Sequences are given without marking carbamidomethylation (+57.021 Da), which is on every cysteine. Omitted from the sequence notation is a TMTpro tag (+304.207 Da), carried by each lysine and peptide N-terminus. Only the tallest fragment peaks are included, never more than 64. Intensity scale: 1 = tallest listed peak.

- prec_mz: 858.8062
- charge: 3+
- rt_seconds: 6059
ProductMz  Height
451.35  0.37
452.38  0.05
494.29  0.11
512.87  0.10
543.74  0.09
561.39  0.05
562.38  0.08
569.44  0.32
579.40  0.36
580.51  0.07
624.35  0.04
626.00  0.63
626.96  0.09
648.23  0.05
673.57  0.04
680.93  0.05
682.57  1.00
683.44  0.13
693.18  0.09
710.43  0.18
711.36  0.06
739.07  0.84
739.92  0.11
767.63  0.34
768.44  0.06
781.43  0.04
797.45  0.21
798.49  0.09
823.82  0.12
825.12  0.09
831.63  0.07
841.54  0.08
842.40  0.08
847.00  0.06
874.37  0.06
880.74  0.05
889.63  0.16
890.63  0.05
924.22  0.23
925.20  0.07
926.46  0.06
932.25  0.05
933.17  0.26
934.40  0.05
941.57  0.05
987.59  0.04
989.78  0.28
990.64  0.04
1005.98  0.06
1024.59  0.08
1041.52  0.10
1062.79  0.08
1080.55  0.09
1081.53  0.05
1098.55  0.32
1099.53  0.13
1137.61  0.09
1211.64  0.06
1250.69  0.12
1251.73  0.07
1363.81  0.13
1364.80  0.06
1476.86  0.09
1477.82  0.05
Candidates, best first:
  TGSDLM[Oxidation]VLLLLGDESMQK, probability 0.99
Calculated mass: 2573.3942 Da; Explained intensity: 79%; Backbone bonds with an ion: 11 of 17; Source protein: Rap1 GTPase-GDP dissociation stimulator 1 (RAP1GDS1, P52306); Taxon: Homo sapiens; Residues whose order the peaks leave open: T1-V7
Labelled peaks: 451.35 (y1); 452.38 (y1+i); 561.39 (y2-H2O); 562.38 (y2-NH3); 569.44 (b8(2+)); 579.40 (y2); 580.51 (y2+i); 626.00 (b9(2+)); 673.57 (b10-H2O(2+)); 682.57 (b10(2+)); 710.43 (y3); 711.36 (y3+i); 739.07 (b11(2+)); 767.63 (b12(2+)); 797.45 (y4); 798.49 (y4+i); 825.12 (b13(2+)); 889.63 (b14(2+)); 924.22 (b15-H2O(2+)); 926.46 (y5); 933.17 (b15(2+)); 989.78 (b16-H2O(2+)); 1024.59 (b7); 1041.52 (y6); 1062.79 (b17(2+)); 1080.55 (y7-H2O); 1098.55 (y7); 1099.53 (y7+i); 1137.61 (b8); 1211.64 (y8); 1250.69 (b9); 1251.73 (b9+i); 1363.81 (b10); 1364.80 (b10+i); 1476.86 (b11); 1477.82 (b11+i)

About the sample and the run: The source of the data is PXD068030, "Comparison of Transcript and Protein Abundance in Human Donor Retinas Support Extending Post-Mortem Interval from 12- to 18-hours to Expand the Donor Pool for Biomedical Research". Sample organism: Homo sapiens. Sample conditions: material: retina (macular punch inferior to fovea); mixed in multiplex: post-mortem interval 12 h and 18 h, 7 donors; fraction: high pH fraction 30% acetonitrile. Enzyme: trypsin. Fragment spectra were generated by CID and measured on Orbitrap Eclipse. MS2 resolution: low (0.5 m/z tolerance).